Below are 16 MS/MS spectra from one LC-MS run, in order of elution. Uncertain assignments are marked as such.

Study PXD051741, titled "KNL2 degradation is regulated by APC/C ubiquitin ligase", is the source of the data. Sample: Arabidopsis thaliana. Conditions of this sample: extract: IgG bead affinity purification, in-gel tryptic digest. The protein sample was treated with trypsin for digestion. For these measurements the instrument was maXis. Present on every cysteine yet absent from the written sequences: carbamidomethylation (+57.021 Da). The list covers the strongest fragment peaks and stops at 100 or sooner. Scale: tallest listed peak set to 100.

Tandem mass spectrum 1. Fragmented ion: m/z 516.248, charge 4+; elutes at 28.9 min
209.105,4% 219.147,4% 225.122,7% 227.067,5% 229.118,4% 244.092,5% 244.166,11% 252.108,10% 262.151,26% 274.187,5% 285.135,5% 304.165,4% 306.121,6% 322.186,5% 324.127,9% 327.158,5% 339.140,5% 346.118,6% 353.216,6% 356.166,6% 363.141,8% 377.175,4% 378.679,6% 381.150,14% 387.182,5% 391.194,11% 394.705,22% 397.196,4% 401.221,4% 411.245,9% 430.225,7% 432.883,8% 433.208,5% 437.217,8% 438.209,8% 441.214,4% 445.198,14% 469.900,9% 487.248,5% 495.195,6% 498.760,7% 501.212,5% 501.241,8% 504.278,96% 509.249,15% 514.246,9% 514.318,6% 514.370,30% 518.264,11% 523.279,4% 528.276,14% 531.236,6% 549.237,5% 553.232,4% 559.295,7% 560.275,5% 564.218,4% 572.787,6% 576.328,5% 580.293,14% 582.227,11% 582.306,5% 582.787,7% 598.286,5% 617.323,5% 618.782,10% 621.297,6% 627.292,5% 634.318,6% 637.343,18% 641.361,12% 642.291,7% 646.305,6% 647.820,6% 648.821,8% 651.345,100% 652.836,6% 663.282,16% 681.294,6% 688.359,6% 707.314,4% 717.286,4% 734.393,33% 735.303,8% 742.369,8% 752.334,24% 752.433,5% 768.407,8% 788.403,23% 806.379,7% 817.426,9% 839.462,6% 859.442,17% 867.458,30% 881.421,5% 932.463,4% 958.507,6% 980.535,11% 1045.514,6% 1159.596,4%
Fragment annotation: y2 +VR 274.187 | y3 +H 411.245 | y5 +PE 637.343 | y6 +P 734.393 | y7 +M[+15.9949] 881.421 | y7++ 441.214 | y10++ +KED 627.292 | y13++ +ETQ 806.379 | y7-CH4SO 817.426 | y10-NH3++ 618.782
Suggested sequence: FGFVETQKEDM[+15.9949]PPEHVR
Conf.: 90%
Bond coverage: 7 of 16
Neutral mass: 2060.963 Da

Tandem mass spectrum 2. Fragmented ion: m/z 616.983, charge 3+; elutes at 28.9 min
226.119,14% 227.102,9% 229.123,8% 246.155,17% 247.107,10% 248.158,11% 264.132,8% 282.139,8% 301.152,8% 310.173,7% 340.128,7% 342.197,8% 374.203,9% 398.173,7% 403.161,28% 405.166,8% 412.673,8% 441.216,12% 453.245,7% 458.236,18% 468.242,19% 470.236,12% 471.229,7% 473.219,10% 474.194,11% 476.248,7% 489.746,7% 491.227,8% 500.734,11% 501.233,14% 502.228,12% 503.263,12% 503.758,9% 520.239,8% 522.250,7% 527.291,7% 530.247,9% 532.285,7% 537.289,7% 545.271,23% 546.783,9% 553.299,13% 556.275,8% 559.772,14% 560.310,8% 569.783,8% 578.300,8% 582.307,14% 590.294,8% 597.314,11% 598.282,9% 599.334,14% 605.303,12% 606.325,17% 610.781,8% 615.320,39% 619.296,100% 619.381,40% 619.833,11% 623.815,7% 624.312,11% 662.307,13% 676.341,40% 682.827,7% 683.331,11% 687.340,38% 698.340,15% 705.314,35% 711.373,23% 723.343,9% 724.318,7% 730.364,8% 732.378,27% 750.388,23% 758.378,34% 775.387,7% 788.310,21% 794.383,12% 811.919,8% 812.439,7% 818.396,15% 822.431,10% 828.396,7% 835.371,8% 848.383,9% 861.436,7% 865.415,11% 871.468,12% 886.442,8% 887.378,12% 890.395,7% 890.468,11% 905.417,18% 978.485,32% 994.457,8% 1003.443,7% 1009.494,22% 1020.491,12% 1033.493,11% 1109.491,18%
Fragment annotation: y2 +AR 246.155 | y4 +PD 458.236 | y5 +S 545.271 | y7 +AA 687.340 | y8 +A 758.378 | y9 +L 871.468 | b7 750.388 | b9 +PM 978.485 | b9++ 489.746 | y4-NH3 441.216 | y5-H2O++ 264.132 | b7-H2O 732.378 | b10-H2O++ 537.289
Suggested sequence: RPQPSPSPMLAAASPDAR
Conf.: 90%
Bond coverage: 7 of 17
Neutral mass: 1847.927 Da

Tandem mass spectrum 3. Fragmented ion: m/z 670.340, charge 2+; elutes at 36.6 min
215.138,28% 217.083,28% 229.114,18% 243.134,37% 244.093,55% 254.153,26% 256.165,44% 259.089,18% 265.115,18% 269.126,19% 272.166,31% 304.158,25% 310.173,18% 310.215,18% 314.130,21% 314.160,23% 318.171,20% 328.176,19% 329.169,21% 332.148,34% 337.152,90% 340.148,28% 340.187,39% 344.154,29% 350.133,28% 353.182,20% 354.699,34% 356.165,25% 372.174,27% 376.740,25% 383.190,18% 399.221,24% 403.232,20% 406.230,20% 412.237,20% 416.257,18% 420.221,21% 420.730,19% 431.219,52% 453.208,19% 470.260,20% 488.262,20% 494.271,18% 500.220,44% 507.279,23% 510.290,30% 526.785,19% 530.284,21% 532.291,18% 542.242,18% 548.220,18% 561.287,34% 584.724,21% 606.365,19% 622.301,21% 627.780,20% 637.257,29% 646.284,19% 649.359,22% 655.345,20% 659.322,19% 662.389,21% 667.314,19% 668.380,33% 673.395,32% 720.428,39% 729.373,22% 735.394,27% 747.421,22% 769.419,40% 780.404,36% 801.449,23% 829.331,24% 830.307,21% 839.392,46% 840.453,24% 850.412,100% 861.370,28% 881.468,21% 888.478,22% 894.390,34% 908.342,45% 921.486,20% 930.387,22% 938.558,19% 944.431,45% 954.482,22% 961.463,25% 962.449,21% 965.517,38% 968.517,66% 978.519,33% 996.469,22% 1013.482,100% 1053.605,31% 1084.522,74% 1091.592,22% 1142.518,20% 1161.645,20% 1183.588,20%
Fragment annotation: y4 406.230 | y5 +T 507.279 | y6 +D 622.301 | y7 +L 735.394 | y8 +D 850.412 | y9 +Y 1013.482 | y10 +A 1084.522 | y11 +V 1183.588 | b3 +GVV 256.165 | y9-NH3 996.469
Suggested sequence: GVVAYDLDTTTGK
Conf.: 99%
Bond coverage: 8 of 12
Neutral mass: 1338.665 Da

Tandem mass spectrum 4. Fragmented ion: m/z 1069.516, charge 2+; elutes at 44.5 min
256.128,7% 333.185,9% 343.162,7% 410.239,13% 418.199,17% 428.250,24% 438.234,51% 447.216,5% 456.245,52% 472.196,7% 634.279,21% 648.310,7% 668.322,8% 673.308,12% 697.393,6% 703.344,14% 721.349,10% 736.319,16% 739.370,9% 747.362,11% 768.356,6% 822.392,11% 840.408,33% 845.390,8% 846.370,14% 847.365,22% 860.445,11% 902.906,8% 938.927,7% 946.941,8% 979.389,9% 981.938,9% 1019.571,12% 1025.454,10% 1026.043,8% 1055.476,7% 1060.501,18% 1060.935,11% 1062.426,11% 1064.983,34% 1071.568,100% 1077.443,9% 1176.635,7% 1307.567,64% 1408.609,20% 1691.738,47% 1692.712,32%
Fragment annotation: y3 +QDR 418.199 | y5 +SE 634.279 | y6 +L 747.362 | y7 +L 860.445 | b6 736.319 | b8 +QD 979.389 | b7-H2O 846.370 | p-H2O++ 1060.501
Suggested sequence: KYEAEDQDVSLLLSEQDR
Conf.: 90%
Bond coverage: 6 of 17
Neutral mass: 2137.017 Da

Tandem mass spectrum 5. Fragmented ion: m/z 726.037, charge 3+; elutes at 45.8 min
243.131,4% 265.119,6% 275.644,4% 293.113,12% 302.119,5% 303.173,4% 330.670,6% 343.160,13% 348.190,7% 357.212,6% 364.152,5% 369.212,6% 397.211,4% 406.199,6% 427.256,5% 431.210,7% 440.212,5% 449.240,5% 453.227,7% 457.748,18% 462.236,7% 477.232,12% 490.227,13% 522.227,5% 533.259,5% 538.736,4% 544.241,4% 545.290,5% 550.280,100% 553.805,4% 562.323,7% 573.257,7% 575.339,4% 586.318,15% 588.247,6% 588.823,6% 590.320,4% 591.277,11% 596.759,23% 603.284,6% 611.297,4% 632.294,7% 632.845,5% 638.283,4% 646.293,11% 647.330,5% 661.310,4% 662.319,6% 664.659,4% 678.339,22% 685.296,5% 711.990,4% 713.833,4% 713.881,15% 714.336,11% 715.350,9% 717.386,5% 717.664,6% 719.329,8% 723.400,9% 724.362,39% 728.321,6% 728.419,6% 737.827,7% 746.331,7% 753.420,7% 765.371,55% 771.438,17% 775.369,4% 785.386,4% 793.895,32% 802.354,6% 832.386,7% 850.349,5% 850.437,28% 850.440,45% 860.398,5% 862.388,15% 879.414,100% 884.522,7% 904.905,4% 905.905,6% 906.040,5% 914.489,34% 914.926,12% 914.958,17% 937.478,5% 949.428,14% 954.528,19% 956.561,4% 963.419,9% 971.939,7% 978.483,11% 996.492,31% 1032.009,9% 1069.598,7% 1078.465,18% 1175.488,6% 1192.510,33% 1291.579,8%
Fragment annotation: y6 586.318 | y8 +GK 771.438 | y9 +L 884.522 | y11 +NA 1069.598 | y14++ +EEV 713.881 | y15++ +C 793.895 | y16++ +L 850.437 | y17++ +E 914.958 | y18++ +Y 996.492 | y18+++ 664.659 | y19++ +A 1032.009 | b3 +LAY 348.190 | b4 +E 477.232 | b5 +L 590.320 | y8-H2O 753.420 | y15-NH3++ 785.386 | a4 449.240 | a5 562.323
Suggested sequence: LAYELCEEVNALGKPAEAAK
Conf.: 99%
Bond coverage: 10 of 19
Neutral mass: 2175.089 Da

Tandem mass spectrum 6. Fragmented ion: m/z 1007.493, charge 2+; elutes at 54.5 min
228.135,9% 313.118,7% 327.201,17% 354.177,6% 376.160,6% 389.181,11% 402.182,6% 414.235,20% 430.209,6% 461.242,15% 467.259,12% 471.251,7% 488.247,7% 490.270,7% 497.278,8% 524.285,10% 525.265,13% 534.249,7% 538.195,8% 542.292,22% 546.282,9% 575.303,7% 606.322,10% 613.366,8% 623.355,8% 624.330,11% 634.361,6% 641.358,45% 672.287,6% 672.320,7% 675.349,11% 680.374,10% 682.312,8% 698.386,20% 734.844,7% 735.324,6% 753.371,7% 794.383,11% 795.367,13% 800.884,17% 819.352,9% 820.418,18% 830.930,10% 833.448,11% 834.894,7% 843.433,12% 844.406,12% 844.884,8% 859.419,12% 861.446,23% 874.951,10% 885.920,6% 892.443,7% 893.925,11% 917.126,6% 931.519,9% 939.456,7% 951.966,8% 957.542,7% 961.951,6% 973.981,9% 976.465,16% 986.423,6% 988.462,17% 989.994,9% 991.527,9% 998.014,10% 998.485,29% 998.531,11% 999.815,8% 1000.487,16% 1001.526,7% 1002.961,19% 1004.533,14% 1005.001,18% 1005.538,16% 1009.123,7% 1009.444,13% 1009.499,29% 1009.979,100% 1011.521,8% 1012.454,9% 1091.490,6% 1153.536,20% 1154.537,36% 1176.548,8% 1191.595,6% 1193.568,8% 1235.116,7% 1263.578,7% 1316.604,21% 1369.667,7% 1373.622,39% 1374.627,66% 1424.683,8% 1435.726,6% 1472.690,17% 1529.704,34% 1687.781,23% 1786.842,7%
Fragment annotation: y5 634.361 | y6 +C 794.383 | y9 +FPD 1153.536 | y10 +Y 1316.604 | y11 +G 1373.622 | y12 +V 1472.690 | y13 +G 1529.704 | y14++ +A 800.884 | y15 +S 1687.781 | y15++ 844.406 | y16 +V 1786.842 | y16++ 893.925 | b2 +NI 228.135 | b3 +V 327.201 | b4 +S 414.235 | b6 +AG 542.292 | b7 +V 641.358 | b8 +G 698.386 | b9 +Y 861.446 | y8-H2O 988.462 | b5-H2O 467.259 | b6-H2O 524.285 | b6-NH3 525.265 | b7-H2O 623.355 | b7-NH3 624.330 | b8-H2O 680.374 | b9-H2O 843.433 | a7 613.366 | a9 833.448 | p-H2O++ 998.485 | y11 isotope 1374.627
Suggested sequence: NIVSAGVGYFPDCM[+15.9949]NLIK
Conf.: 99%
Bond coverage: 10 of 17
Neutral mass: 2012.971 Da

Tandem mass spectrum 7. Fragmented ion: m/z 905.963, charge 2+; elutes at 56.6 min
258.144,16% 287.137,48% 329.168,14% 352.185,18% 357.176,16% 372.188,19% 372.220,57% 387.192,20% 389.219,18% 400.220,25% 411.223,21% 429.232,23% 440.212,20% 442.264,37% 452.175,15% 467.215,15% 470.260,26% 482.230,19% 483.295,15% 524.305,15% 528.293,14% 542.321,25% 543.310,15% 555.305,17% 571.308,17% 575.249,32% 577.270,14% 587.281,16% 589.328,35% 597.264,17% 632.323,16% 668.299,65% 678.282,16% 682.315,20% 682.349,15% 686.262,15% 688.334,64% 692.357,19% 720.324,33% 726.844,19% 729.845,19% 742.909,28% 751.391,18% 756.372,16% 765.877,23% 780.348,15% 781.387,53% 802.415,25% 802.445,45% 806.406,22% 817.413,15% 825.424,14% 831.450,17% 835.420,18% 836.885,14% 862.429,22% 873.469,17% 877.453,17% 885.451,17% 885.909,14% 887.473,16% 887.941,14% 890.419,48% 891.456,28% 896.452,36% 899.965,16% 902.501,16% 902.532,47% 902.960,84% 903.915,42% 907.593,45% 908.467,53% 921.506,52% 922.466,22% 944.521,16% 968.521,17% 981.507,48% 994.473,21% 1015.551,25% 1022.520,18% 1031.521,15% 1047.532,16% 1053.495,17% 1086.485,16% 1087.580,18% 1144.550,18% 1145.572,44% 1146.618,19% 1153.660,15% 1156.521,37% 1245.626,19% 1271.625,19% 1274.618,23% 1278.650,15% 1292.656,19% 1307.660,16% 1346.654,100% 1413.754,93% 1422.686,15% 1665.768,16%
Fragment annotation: y3 +NQK 389.219 | y6 +SDE 720.324 | y8 +GL 890.419 | y10 +EH 1156.521 | y13++ +EII 756.372 | b4 429.232 | b5 +I 542.321 | b8 +IEH 921.506 | b13 1422.686 | y2-NH3 258.144 | y3-NH3 372.188 | b4-H2O 411.223 | b5-H2O 524.305
Suggested sequence: SLVEIIEHGLSDENQK
Conf.: 90%
Bond coverage: 7 of 15
Neutral mass: 1809.911 Da

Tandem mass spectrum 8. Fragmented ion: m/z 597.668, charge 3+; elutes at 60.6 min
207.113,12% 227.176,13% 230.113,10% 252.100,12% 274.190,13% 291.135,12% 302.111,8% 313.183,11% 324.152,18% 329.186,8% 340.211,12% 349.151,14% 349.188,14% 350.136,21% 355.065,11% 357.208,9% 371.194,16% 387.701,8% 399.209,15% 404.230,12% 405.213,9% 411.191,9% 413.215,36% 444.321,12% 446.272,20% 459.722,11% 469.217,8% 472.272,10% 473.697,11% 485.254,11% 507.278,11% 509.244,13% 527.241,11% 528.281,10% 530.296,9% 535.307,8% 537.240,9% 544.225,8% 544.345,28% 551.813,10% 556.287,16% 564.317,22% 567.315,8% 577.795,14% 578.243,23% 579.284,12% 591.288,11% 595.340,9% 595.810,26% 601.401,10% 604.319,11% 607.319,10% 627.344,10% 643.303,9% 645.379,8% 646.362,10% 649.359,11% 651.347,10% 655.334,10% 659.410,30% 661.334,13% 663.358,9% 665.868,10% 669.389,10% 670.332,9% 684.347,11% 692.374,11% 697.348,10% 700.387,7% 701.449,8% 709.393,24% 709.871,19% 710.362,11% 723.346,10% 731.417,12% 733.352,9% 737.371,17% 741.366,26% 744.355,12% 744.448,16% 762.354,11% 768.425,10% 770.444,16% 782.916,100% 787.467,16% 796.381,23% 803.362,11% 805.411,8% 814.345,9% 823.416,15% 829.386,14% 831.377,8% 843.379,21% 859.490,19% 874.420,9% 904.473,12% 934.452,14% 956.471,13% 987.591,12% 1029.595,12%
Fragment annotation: y5 544.345 | y7 +SI 744.448 | y8 +D 859.490 | y9 +K 987.591 | y10++ +D 551.813 | y12++ +DL 665.868 | y13++ +S 709.393 | y14++ +F 782.916 | b2 +LL 227.176 | y13-H2O++ 700.387 | b12-NH3++ 651.347
Suggested sequence: LLFSDLDKDSIANVLK
Conf.: 99%
Bond coverage: 8 of 15
Neutral mass: 1789.982 Da

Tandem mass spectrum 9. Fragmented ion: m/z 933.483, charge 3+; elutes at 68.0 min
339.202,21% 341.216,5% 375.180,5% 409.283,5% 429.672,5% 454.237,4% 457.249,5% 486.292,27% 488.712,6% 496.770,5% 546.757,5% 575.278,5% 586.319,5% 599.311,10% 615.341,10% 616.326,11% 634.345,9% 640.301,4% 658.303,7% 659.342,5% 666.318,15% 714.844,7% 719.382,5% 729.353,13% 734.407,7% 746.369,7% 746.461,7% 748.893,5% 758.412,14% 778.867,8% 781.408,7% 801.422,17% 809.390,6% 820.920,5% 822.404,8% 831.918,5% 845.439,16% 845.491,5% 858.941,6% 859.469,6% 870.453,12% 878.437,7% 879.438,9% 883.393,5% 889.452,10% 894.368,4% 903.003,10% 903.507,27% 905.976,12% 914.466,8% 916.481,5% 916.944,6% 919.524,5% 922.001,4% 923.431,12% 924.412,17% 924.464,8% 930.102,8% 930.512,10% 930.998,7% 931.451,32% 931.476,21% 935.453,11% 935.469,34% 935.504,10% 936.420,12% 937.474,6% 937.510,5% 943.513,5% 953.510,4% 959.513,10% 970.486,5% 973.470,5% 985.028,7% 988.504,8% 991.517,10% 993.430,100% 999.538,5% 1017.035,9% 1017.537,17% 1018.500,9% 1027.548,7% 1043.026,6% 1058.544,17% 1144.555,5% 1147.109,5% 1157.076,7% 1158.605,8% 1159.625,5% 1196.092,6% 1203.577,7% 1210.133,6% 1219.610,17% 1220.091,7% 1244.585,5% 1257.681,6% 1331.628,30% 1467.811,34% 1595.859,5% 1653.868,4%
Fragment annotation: y4 486.292 | y5 +E 615.341 | y6 +M 746.369 | y7 +L 859.469 | y8 +E 988.504 | y10 +VA 1158.605 | y11 +V 1257.681 | y13 +PI 1467.811 | y13++ 734.407 | y14 +Q 1595.859 | y16++ +PI 903.507 | b8 894.368 | b9 +V 993.430 | b11 +PI 1203.577 | b12 +Q 1331.628 | b12++ 666.318 | b13++ +P 714.844 | b15++ +IV 820.920 | b16++ +V 870.453 | b17++ +A 905.976 | b18++ +E 970.486 | b21++ +LME 1157.076 | y6-NH3 729.353 | b9-NH3++ 488.712 | internal PIQ 339.202 | internal PIVV 409.283
Suggested sequence: RM[+15.9949]EADSSTVPIQPIVVAELMEPLEK
Conf.: 99%
Bond coverage: 13 of 24
Neutral mass: 2797.427 Da

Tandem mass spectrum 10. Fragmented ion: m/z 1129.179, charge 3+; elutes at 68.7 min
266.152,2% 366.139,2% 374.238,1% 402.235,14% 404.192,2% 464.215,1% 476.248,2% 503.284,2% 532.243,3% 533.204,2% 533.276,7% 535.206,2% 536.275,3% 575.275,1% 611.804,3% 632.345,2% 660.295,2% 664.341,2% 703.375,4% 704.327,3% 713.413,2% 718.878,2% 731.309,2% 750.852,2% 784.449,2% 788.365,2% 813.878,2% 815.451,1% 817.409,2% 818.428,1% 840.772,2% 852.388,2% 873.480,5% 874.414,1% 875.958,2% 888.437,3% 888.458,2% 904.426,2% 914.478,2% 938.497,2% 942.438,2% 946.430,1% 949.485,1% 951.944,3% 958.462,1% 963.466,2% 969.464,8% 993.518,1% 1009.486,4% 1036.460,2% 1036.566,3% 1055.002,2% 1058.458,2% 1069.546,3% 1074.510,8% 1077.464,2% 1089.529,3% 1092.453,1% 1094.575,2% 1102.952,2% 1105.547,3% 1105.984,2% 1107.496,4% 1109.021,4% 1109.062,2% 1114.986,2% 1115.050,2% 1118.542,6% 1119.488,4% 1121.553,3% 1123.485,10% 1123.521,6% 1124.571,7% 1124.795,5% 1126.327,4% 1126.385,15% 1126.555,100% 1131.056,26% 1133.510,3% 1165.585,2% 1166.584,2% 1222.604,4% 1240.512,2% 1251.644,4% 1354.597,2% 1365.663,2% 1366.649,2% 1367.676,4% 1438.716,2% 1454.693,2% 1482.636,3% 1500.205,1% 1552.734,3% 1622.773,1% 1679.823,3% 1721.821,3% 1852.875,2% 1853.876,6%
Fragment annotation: y4 476.248 | y9 969.464 | y11 +PV 1165.585 | y12 +G 1222.604 | y12++ 611.804 | y14++ +DY 750.852 | b5 533.204 | b11 1077.464 | b12 +Y 1240.512 | b14 +EI 1482.636 | y13-H2O 1367.676 | p-NH3+++ 1123.485 | y11 isotope 1166.584
Suggested sequence: SQMGETTDGGLYEIFQQDYGPVGSTTFETAR
Conf.: 90%
Bond coverage: 9 of 30
Neutral mass: 3384.515 Da

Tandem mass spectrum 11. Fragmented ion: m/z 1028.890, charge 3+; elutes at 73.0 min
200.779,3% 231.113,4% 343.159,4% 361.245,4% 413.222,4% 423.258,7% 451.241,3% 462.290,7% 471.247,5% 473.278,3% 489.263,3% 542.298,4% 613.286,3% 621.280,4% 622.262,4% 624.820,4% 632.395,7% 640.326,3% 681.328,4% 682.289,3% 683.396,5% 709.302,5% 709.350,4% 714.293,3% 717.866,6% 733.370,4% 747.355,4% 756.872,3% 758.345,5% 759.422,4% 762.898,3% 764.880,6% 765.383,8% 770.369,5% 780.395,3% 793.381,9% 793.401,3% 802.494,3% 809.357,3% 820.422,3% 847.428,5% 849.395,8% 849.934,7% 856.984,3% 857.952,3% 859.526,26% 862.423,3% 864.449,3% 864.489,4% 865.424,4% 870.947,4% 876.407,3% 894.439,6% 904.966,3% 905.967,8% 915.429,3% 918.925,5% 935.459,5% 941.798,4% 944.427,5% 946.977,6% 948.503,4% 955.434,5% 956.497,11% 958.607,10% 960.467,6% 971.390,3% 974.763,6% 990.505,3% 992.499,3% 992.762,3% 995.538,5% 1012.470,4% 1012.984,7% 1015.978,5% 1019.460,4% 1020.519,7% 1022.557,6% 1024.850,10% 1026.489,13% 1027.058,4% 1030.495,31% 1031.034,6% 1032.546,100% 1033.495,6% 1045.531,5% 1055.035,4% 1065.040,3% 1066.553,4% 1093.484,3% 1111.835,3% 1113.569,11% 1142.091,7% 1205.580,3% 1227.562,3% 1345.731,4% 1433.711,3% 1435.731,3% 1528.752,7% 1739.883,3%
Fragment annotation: y3 +LTK 361.245 | y4 +T 462.290 | y6 +GL 632.395 | y8 +GL 802.494 | y9 +G 859.526 | y10 +V 958.607 | b11 1227.562 | b16++ 905.967 | b17++ +T 956.497 | b20++ +SQV 1113.569 | b21++ +G 1142.091 | b19-H2O++ 1055.035
Suggested sequence: TVEEFQEGHVAPIFLLTSQVGGLGLTLTK
Conf.: 90%
Bond coverage: 9 of 28
Neutral mass: 3083.648 Da

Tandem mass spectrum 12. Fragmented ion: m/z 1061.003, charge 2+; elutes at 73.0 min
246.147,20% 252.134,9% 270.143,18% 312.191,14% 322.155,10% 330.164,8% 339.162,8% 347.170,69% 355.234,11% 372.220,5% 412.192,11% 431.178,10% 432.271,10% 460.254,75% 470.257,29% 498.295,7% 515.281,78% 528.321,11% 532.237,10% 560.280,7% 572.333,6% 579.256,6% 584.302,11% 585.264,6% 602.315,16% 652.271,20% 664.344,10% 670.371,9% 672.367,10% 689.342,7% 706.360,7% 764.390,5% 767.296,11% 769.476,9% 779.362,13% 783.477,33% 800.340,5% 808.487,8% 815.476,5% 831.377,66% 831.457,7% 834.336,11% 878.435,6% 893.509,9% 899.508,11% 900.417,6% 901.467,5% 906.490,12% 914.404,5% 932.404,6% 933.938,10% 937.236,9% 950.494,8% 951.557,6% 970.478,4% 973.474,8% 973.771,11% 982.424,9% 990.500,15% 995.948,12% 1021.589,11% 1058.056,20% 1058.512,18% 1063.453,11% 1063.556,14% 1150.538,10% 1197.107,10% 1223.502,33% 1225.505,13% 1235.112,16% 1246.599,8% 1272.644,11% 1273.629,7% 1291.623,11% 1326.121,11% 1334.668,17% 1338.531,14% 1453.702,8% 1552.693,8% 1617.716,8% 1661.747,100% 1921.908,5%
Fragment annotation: y2 +M[+15.9949]R 322.155 | y6 652.271 | y7 +D 767.296 | y11 1223.502 | y12 +D 1338.531 | y15 +PLL 1661.747 | y15++ 831.377 | y17 +FL 1921.908 | b3 +AQF 347.170 | b4 +L 460.254 | b7 +PLL 783.477 | y8-CH4SO 834.336
Suggested sequence: AQFLPLLDPDLMDGASDM[+15.9949]R
Conf.: 90%
Bond coverage: 8 of 18
Neutral mass: 2119.991 Da

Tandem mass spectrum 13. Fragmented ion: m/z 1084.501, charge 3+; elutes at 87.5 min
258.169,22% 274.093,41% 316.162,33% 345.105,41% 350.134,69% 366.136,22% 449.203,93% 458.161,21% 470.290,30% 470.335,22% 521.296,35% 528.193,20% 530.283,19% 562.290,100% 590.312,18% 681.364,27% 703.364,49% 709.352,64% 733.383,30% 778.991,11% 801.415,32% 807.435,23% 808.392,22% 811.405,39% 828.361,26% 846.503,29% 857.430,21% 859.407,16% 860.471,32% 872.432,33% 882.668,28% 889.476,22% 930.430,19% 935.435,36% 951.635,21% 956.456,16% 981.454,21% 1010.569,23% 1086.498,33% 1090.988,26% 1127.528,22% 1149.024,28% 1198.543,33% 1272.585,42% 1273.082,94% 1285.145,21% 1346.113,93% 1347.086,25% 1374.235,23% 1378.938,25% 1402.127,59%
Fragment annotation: y19++ 1198.543 | y22++ +IFF 1402.127 | b3 +GYE 350.134 | b4 +V 449.203 | b5 +I 562.290 | b6 +F 709.352 | a6 681.364
Suggested sequence: GYEVIFFTDPVDEYLMQYLMDYEDKK
Conf.: 60%
Other candidates: none of these [40%]
Neutral mass: 3250.481 Da

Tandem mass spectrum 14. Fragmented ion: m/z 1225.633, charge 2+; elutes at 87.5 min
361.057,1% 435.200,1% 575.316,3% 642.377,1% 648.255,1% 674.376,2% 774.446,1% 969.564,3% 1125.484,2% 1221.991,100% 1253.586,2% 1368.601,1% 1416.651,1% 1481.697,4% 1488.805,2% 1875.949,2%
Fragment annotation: y6 575.316 | y7 +V 674.376 | y10 +PVV 969.564 | y14 1488.805 | b10 1253.586 | b11 +D 1368.601 | b12 +L 1481.697 | b16 1875.949
Suggested sequence: DSIWAFLEQYDLPVVVGSQVGK
Conf.: 90%
Bond coverage: 6 of 21
Neutral mass: 2449.251 Da

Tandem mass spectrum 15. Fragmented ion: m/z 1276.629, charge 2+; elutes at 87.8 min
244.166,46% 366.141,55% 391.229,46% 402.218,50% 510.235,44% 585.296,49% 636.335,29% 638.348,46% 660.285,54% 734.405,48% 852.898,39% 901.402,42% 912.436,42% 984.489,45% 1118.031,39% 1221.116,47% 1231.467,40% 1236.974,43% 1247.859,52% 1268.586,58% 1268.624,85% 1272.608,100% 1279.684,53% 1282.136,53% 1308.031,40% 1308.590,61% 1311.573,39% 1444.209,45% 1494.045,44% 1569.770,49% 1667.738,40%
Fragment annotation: y2 +PK 244.166 | y3 +F 391.229 | y8 912.436 | b8 901.402 | b15 1569.770
Suggested sequence: DVQSIENDGSLLQAVASFTDAFPK
Conf.: 60%
Other candidates: none of these [40%]
Neutral mass: 2551.243 Da

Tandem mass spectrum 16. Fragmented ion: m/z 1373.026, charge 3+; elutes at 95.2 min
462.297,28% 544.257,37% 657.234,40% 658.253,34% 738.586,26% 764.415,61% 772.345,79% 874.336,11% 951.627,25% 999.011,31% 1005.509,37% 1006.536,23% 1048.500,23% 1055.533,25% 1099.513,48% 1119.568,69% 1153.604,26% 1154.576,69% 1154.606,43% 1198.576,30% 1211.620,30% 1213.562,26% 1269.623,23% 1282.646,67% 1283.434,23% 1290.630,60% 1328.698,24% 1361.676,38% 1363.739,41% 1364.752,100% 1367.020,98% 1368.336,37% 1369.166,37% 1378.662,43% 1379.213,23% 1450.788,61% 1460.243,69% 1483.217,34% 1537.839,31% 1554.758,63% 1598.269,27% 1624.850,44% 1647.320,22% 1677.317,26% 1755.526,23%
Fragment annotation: y4 462.297 | y7 +NST 764.415 | y9 +EI 1006.536 | y10 +F 1153.604 | y12 +PI 1363.739 | y13 +S 1450.788 | y14 +S 1537.839 | y15 +S 1624.850 | y20++ 1119.568 | y22++ +LA 1211.620 | y24++ +AA 1282.646 | y28++ 1460.243 | b5 544.257 | b7 +NN 772.345 | b10 +PMV 1099.513 | b11 +V 1198.576 | b12 +A 1269.623 | p-H2O+++ 1367.020
Suggested sequence: DLISDNNPMVVANAVAALAEIQENSSSPIFEINSTTLTK
Conf.: 90%
Bond coverage: 16 of 38
Neutral mass: 4116.056 Da